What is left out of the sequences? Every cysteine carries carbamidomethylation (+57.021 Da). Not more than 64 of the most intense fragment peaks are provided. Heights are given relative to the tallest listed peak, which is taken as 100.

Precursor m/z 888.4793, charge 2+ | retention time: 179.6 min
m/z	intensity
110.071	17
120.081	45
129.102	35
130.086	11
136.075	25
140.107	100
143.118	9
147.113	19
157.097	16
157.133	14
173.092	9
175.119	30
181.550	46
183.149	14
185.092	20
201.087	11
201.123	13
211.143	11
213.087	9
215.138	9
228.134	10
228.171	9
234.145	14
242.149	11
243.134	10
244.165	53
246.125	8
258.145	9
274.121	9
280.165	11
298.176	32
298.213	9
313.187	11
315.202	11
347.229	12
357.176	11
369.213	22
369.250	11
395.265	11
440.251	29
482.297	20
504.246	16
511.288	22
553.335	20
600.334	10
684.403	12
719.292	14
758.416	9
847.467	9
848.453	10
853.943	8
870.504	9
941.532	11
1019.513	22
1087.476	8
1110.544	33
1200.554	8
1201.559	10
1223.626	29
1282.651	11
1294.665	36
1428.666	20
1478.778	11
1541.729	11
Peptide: SPLK[Propionyl]ALSEFFK[Propionyl]GDPK
Probability: 90%
Theoretical neutral mass: 1774.9505 Da
Mass error: -3.7 ppm
Cleavages seen: 8 of 14
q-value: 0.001
Source protein: Isoform 8 of Filamin-B (FLNB, O75369-8)
Taxon: Homo sapiens
Observed mass: 1774.944 Da
Residues whose order the peaks leave open: S1-P2, S7-F10, K11-D13
Annotated peaks:
110.071	17	n/a
120.081	45	Imm-F
129.102	35	y1-H2O+
130.086	11	y1-NH3+
136.075	25	n/a
140.107	100	n/a
143.118	9	n/a
147.113	19	y1+
157.097	16	a2+
157.133	14	n/a
173.092	9	n/a
175.119	30	n/a
181.550	46	n/a
183.149	14	n/a
185.092	20	b2+
201.087	11	n/a
201.123	13	n/a
211.143	11	n/a
213.087	9	n/a
215.138	9	n/a
228.134	10	n/a
228.171	9	n/a
234.145	14	n/a
242.149	11	n/a
243.134	10	n/a
244.165	53	y2+
246.125	8	n/a
258.145	9	n/a
274.121	9	n/a
280.165	11	b3-H2O+
298.176	32	b3+
298.213	9	n/a
313.187	11	n/a
315.202	11	n/a
347.229	12	n/a
357.176	11	K[Propionyl]GD internal
369.213	22	n/a
369.250	11	LK[Propionyl]A internal
395.265	11	PLK[Propionyl] internal
440.251	29	n/a
482.297	20	b4+
504.246	16	FK[Propionyl]GD internal
511.288	22	n/a
553.335	20	b5+
600.334	10	y5+
684.403	12	n/a
719.292	14	n/a
758.416	9	n/a
847.467	9	n/a
848.453	10	n/a
853.943	8	n/a
870.504	9	n/a
941.532	11	n/a
1019.513	22	n/a
1087.476	8	n/a
1110.544	33	y9+
1200.554	8	n/a
1201.559	10	n/a
1223.626	29	y10+
1282.651	11	n/a
1294.665	36	y11+
1428.666	20	n/a
1478.778	11	y12+
1541.729	11	n/a

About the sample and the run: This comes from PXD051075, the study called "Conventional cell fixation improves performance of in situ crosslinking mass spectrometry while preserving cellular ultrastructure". Organisms in this study: Escherichia coli and Homo sapiens. Sample conditions: strain: A549; material: cells; treatment: 4% formaldehyde fixation; dose: 1 mM labeling reagent; time: 30 min labeling; medium: Ham's F-12K with 10% FBS. The sample was digested using trypsin. Spectra were recorded on Orbitrap Eclipse using HCD fragmentation.